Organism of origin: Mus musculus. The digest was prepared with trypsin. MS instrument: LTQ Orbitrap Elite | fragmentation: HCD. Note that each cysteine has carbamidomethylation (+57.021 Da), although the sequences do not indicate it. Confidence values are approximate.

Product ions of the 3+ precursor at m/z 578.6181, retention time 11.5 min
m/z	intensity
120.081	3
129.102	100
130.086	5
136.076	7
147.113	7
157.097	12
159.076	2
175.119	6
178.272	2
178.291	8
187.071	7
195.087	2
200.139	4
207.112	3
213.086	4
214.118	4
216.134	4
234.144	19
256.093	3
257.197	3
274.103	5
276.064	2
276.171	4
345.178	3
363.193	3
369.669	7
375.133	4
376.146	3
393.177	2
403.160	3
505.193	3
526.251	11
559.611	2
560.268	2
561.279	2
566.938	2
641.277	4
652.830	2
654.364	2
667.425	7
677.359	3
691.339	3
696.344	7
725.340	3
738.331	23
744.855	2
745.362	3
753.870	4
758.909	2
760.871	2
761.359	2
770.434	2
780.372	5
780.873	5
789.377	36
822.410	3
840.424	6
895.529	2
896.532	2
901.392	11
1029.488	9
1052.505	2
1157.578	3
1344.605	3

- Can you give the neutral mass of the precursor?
  1732.832 Da, i.e. (m/z − 1.00728) × 3.

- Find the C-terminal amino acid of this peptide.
  K, lysine.

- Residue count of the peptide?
  Peptide length = 15 residues.

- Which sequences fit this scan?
  GVGESFKKYPDYESK
P(correct): 0.99

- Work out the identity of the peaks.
  147.113 is y1, 234.144 is y2, 526.251 is y4, 641.277 is y5, 738.331 is y6, 369.669 is y6++, 901.392 is y7, 1029.488 is y8, 1157.578 is y9, 652.830 is y10++, 696.344 is y11++, 760.871 is y12++, 789.377 is y13++, 559.611 is y14+++, 157.097 is b2, 214.118 is b3, 130.086 is y1-NH3, 216.134 is y2-H2O, 345.178 is y3-H2O, 780.372 is y13-H2O++, 129.102 is a2, 159.076 is int GE-CO, 187.071 is int GE, 213.086 is int PD, 256.093 is int GES-H2O, 257.197 is int KK, 274.103 is int GES, 276.171 is int FK, 505.193 is int PDYE, 120.081 is Imm-F, 136.076 is Imm-Y, 780.873 is y13-H2O++ M+1